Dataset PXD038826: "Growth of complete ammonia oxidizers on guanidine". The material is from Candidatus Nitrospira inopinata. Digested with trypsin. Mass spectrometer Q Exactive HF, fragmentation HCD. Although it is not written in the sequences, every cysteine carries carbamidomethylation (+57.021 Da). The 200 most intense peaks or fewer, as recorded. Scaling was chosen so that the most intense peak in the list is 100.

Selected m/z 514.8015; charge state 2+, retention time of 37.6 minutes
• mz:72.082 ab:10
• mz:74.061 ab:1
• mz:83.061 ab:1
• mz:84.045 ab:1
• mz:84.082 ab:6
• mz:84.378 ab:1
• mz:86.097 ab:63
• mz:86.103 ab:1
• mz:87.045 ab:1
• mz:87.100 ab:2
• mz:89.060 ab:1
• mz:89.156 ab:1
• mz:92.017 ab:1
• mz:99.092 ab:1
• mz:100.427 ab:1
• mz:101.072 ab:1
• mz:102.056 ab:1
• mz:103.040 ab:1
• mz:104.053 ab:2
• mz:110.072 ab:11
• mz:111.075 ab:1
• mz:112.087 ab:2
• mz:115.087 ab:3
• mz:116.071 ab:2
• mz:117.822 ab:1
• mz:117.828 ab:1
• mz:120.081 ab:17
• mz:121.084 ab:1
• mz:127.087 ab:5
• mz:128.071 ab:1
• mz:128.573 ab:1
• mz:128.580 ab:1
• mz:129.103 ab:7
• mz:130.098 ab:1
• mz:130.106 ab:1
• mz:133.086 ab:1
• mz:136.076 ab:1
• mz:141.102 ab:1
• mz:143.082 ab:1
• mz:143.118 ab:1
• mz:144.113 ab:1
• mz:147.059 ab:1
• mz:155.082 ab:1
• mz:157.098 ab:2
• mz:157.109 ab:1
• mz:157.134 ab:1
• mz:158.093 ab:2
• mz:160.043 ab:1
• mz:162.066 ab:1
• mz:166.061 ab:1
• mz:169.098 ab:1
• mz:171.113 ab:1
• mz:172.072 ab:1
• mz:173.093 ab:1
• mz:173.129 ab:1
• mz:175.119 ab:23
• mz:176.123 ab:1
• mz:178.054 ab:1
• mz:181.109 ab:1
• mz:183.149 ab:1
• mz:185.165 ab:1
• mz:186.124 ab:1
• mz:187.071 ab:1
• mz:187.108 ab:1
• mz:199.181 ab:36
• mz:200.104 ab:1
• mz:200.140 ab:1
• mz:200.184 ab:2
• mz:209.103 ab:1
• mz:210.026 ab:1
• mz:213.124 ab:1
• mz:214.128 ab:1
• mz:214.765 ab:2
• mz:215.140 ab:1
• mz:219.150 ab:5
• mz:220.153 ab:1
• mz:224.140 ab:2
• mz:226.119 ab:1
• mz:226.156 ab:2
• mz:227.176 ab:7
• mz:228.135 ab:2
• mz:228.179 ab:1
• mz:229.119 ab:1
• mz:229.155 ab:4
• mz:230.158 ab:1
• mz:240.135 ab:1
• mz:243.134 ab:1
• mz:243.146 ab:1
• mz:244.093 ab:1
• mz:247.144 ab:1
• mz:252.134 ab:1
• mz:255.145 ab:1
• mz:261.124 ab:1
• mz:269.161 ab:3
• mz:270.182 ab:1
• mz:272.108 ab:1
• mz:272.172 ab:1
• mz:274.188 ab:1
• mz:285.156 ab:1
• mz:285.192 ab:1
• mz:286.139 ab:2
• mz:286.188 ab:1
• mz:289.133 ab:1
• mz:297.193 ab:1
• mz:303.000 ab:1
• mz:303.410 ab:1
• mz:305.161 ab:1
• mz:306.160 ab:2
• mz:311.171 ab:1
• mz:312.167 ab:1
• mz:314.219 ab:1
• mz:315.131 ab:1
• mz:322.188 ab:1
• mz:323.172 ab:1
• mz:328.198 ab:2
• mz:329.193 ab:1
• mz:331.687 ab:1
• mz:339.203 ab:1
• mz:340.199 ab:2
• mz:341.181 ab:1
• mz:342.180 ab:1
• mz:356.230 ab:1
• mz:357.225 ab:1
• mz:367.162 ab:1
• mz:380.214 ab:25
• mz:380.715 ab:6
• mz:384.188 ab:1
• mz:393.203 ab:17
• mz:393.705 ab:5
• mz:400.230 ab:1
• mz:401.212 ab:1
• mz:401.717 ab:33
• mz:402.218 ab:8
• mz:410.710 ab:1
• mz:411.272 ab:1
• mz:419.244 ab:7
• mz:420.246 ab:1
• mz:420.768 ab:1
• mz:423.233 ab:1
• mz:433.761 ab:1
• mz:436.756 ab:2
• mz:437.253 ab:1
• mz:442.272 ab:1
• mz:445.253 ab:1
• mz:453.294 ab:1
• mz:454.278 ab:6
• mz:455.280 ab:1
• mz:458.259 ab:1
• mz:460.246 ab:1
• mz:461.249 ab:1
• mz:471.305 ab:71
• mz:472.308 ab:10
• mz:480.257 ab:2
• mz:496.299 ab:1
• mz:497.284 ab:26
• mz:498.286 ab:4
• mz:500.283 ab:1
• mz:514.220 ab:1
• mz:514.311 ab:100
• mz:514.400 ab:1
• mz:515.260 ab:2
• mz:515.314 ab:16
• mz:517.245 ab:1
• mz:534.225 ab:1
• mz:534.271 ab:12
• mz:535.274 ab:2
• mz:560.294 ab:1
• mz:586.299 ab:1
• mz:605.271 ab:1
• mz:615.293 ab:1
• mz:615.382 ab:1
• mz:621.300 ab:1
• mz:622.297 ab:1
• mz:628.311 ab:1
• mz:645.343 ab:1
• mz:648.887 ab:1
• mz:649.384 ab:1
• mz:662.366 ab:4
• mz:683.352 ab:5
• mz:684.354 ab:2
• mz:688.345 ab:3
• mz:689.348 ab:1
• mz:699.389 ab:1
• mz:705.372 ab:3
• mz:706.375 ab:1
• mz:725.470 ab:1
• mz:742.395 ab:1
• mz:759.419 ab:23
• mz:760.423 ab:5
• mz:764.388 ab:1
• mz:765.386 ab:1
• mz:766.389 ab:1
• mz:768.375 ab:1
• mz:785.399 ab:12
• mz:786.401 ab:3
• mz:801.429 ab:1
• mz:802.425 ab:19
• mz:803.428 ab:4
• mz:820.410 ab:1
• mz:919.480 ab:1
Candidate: ILPK[+43.0058]DLMR
Est. probability: 85%
Precursor error: +3.5 ppm
Intensity explained: 37%
Backbone bonds with an ion: 7 of 7
Taxon: Candidatus Nitrospira
Observed mass: 1027.588 Da
Residues whose order the peaks leave open: none
Identified fragments: imm L/I = 86.097, imm L/I 13C = 87.100, imm M = 104.053, imm R-NH3 = 112.087, y1-H2O = 157.109, y1-NH3 = 158.093, y1 = 175.119, y1 13C = 176.123, a2 = 199.181, a2 13C = 200.184, b2 = 227.176, b2 13C = 228.179, int DL = 229.119, int PK[+43.0058] = 269.161, y2-NH3 = 289.133, y2 = 306.160, int PK[+43.0058]D = 384.188, y6-NH3²⁺ = 393.203, y6-NH3²⁺ 13C = 393.705, y6²⁺ = 401.717, y6²⁺ 13C = 402.218, y3 = 419.244, y3 13C = 420.246, y7²⁺ = 458.259, y4-NH3 = 517.245, y4 = 534.271, y4 13C = 535.274, int PK[+43.0058]DLM = 628.311, y5-NH3 = 688.345, y5-NH3 13C = 689.348, y5 = 705.372, y5 13C = 706.375, y6-NH3 = 785.399, y6-NH3 13C = 786.401, y6 = 802.425, y6 13C = 803.428